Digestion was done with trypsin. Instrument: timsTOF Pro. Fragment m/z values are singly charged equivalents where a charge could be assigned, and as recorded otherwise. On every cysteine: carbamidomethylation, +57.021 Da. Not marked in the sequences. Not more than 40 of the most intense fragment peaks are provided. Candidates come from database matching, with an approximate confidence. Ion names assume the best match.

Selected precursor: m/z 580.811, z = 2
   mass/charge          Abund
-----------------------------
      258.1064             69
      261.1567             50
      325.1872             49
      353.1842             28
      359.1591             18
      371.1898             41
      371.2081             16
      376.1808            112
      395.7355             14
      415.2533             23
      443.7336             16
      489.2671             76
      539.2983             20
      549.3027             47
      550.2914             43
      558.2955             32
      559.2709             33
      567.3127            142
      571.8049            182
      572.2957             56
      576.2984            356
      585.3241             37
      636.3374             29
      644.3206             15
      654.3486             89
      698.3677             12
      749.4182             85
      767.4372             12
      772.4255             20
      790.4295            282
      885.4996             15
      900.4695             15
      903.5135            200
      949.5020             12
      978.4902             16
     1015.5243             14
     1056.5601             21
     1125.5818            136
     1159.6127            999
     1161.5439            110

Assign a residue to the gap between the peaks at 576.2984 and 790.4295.
The spacing comes out at 214.1311. That corresponds to lysine (K) with hydroxyisobutyrylation, residue mass 214.1317.

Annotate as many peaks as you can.
y(3): 376.1808
y(4): 489.2671
y(5): 576.2984
y(6): 790.4295
y(7): 903.5135
b(2): 258.1064
b(3): 371.1898
b(4): 585.3241
y(3)-NH3: 359.1591
y(5)-NH3: 559.2709
y(6)-H2O: 772.4255
y(7)-H2O: 885.4996
b(3)-H2O: 353.1842
b(4)-H2O: 567.3127
b(5)-H2O: 654.3486
precursor-H2O++: 571.8049
precursor-NH3++: 572.2957
internal IK[+86.0368]S: 415.2533

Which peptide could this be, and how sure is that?
EQIK[+86.0368]SLNDK
Estimated probability: 90%
Next best: -

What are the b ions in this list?
b2, b3 and b4.

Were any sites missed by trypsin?
None present.

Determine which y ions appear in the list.
y3, y4, y5, y6 and y7.

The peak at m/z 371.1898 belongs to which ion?
The peak at m/z 371.1898 comes from b(3), that is, the first 3 residues (EQI), charge 1+.